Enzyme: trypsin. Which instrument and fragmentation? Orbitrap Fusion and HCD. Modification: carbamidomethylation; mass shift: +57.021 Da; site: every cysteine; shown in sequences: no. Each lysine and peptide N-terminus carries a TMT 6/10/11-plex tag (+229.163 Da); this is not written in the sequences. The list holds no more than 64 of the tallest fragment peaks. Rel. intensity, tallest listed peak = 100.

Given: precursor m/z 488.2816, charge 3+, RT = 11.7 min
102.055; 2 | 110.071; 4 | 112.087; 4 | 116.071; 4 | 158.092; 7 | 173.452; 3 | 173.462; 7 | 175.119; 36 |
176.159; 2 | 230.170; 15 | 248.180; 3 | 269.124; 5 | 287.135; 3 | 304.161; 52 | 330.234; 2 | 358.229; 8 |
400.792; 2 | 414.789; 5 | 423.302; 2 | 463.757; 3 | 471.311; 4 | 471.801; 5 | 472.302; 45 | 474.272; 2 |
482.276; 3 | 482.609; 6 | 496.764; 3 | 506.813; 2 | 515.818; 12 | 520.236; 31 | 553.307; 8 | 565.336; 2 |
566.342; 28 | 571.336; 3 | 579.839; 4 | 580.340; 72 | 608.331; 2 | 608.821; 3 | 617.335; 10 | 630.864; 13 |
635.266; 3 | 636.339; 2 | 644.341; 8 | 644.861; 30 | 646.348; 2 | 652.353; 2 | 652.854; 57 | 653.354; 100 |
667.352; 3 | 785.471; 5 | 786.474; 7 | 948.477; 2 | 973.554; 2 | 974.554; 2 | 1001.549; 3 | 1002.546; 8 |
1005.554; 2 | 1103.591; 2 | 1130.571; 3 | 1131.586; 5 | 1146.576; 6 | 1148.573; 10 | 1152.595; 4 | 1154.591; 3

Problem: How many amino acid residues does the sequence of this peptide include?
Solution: It has 8 residues.

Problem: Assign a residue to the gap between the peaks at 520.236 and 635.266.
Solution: It works out to 115.030, which fits aspartate (D) (residue mass 115.027).

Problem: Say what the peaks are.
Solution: 580.34: b6^2, 304.16: y2, 472.30: b4^2, 175.12: y1, 520.24: y4, 644.86: b7^2, 230.17: cleaved tag, 515.82: b5^2, 358.23: b1, 553.31: y7^2, 158.09: y1-17, 482.61: precursor-17^3, 414.79: b3^2, 471.31: b2, 112.09: imm(R-17), 482.28: precursor-18^3, 287.14: y2-17, 635.27: y5, 571.34: b6-18^2, 496.76: y6^2, 330.23: a1, 506.81: b5-18^2, 102.06: imm(E)

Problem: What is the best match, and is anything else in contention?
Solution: QLKDSEER
ID confidence: near certain, 99%

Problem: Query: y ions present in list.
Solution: y1, y2, y4, y5, y6 and y7.

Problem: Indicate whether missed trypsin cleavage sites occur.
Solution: Missed cleavage count: 1; located after K3.

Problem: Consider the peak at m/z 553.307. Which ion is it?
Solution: m/z 553.307 is due to y7^2, that is, the last 7 residues (LKDSEER), charge 2+.

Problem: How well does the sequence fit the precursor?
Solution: Referenced to the computed m/z of 488.2804, the error is +2.5 ppm.